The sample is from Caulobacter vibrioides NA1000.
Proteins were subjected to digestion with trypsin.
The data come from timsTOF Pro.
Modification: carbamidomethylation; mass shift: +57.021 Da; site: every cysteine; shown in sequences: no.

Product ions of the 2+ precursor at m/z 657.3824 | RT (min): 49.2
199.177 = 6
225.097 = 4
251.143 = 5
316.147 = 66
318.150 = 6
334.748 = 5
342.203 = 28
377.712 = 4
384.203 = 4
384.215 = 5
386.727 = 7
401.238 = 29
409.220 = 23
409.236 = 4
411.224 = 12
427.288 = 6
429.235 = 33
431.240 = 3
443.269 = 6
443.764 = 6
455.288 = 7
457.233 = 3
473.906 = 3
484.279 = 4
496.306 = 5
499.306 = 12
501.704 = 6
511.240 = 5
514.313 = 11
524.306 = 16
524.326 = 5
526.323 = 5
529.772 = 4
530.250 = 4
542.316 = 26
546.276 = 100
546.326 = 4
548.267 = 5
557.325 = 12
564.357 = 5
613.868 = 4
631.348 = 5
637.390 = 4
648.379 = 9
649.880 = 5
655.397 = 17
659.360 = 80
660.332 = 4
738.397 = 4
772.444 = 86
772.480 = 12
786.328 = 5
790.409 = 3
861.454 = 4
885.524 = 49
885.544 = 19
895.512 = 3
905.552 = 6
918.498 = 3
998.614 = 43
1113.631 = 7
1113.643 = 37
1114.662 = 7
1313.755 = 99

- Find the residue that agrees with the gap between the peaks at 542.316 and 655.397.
  Spacing 113.081 -> leucine or isoleucine (L/I), residue mass 113.084.

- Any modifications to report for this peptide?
  The answer is no.

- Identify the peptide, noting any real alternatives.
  {"SIDLLLIHSFR": "99%"}

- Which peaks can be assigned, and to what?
  internal-HS = 225.097, b3 = 316.147, internal-IDL = 342.203, y6++ = 386.727, a4 = 401.238, y3 = 409.220, b4-H2O = 411.224, b4 = 429.235, y7++ = 443.269, internal-IDLL = 455.288, b5-H2O = 524.306, b5 = 542.316, y4 = 546.276, y9++ = 557.325, y10++ = 613.868, b6-H2O = 637.390, parent-H2O++ = 648.379, b6 = 655.397, y5 = 659.360, y6 = 772.444, y7 = 885.524, b8 = 905.552, y8 = 998.614, y9 = 1113.643, parent = 1313.755

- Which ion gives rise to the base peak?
  m/z 546.276: y4, the last 4 residues (HSFR), charge 1+.